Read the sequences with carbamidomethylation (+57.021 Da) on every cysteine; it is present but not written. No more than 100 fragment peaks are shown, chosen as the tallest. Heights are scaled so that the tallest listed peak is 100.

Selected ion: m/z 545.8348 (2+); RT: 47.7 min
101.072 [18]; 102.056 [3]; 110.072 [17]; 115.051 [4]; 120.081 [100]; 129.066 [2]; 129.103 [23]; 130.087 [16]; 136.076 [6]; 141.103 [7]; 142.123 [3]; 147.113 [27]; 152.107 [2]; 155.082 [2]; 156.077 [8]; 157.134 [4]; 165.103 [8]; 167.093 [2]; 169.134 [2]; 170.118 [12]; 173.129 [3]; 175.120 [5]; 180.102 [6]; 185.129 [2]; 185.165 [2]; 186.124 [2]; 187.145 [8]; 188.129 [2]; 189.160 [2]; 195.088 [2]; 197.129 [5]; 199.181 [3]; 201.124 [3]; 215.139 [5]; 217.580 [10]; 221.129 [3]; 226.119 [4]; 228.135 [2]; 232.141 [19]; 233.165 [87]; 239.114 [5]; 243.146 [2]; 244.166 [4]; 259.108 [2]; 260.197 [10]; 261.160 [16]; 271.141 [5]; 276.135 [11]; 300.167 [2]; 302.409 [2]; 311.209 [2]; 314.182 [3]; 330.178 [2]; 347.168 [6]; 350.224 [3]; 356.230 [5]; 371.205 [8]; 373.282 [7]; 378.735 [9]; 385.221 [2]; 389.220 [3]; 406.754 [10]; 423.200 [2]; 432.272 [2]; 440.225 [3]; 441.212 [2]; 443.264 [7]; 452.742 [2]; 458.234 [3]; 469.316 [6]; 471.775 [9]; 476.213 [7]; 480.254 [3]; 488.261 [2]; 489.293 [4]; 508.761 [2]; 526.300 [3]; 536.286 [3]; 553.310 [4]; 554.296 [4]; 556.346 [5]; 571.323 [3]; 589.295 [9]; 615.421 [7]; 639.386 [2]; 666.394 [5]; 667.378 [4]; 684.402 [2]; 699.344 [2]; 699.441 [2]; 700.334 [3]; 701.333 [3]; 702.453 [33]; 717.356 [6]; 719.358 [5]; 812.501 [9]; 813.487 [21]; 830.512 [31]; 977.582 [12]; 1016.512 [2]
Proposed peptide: LFQSK(gg)LLK
Confidence: 50%
Could also be: LFQSK(gg)LIK, 50%
Mass alone cannot separate the I and L versions.
Measured neutral mass: 1089.655 Da
Matched peaks (first sequence):
101.072: imm(Q)
120.081: imm(F)
129.103: y1-H2O
130.087: y1-NH3
147.113: y1
233.165: a2
260.197: y2
261.160: b2
276.135: int FQ
330.178: int SK(gg)
356.230: int K(gg)L
371.205: b3-H2O
373.282: y3
389.220: b3
406.754: y6-H2O++
440.225: int QSK(gg)-H2O
443.264: int SK(gg)L
458.234: int QSK(gg)
469.316: int K(gg)LL
489.293: y7++
556.346: int SK(gg)LL
571.323: int QSK(gg)L
615.421: y4
702.453: y5
812.501: y6-H2O
813.487: y6-NH3
830.512: y6
977.582: y7

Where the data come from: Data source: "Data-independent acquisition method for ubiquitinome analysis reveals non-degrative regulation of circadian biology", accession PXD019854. The sample under study is from Homo sapiens. Recorded for this sample: strain: U2OS; material: cells; treatment: MG132 (proteasome inhibitor); dose: 10 µM; time: 4 h; medium: DMEM with 10% fetal bovine serum; extract: diGly (K-ε-GG) antibody enrichment; fraction: pool P2. Digestion enzyme: trypsin. The spectra come from Q Exactive, and fragmentation was by HCD.